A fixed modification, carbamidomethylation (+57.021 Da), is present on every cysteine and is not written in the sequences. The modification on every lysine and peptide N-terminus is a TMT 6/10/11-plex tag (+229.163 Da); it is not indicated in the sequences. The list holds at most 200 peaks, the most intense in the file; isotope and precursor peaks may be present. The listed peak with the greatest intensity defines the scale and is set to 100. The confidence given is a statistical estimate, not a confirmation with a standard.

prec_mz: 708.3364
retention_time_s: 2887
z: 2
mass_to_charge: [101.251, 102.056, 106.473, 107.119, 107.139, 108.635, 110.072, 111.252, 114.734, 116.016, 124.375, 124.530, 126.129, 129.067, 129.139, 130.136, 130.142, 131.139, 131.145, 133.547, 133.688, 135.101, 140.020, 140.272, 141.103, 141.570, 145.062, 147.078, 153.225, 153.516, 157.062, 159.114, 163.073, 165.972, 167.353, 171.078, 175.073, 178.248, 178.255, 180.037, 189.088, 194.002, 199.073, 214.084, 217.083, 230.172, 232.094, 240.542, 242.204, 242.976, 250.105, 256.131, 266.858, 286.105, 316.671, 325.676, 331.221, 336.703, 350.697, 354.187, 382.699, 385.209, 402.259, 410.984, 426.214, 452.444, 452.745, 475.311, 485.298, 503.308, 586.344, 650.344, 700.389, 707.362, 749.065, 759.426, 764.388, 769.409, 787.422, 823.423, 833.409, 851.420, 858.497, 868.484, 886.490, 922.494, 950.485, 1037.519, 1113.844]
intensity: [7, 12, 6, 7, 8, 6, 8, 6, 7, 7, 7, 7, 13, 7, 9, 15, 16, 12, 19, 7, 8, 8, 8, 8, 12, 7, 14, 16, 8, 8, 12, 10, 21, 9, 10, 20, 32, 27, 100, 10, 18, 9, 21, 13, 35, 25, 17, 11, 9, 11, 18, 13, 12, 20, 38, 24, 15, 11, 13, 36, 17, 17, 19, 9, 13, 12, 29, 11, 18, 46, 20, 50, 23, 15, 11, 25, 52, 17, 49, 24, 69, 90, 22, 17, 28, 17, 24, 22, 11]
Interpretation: TATM[+15.9949]GGSVSESSG 99%
Matched intensity: 46%
Bond coverage: 10 of 12
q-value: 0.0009
Protein match: FAD linked oxidase domain protein (Dhaf_4518, B8FWM1)
Cleavage: one end was not made by the enzyme
Order not fixed by the main ion series: S12-G13
Annotated peaks:
Imm-E 102.056
tag reporter 126.129
tag reporter 129.139
tag reporter 130.136
tag reporter 130.142
tag reporter 131.139
tag reporter 131.145
y2-H2O 145.062
y2 163.073
cleaved tag 230.172
y3-H2O 232.094
y3 250.105
b1 331.221
b2 402.259
a3 475.311
b3-H2O 485.298
b3 503.308
b4-CH4SO 586.344
b4 650.344
b6-CH4SO 700.389
b6 764.388
b7-CH4SO 787.422
a7 823.423
b7-H2O 833.409
b7 851.420
b8-CH4SO 886.490
a8 922.494
b8 950.485
b9 1037.519

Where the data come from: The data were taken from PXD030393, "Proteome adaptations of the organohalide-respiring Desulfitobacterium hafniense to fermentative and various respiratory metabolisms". This one is from Desulfitobacterium hafniense DCB-2. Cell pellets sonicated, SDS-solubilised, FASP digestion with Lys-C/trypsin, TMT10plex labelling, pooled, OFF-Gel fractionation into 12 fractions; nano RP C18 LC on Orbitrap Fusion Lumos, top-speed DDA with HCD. Experimental condition: strain: DCB-2; material: cells; extract: OFF-Gel peptide fraction; fraction: 01. Digestion enzyme: trypsin. The spectra come from Orbitrap Fusion Lumos, and fragmentation was by HCD.